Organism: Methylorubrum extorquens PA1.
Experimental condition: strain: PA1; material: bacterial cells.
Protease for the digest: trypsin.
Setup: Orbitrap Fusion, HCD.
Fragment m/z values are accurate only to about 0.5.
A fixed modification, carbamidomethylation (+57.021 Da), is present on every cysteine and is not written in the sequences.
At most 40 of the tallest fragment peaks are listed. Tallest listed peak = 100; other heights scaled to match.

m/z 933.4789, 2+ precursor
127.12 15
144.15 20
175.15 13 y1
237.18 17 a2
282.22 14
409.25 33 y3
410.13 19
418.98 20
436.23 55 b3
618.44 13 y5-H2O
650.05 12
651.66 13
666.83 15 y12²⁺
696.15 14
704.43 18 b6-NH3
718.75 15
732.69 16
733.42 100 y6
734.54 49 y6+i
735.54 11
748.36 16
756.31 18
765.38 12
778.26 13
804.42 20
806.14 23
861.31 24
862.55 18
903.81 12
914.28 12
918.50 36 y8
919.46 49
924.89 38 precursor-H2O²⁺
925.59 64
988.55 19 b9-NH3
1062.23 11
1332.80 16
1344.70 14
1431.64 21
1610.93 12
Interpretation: TYK(carb)VDANIGQPQVAYR
Confidence: 45%
Could also be: (carb)-TYKVDANIGQPQVAYR, probability 45%
The doubt is over which residue is modified.
Source protein: Elongation factor G (fusA, A9W4P8)
Organism: Methylorubrum extorquens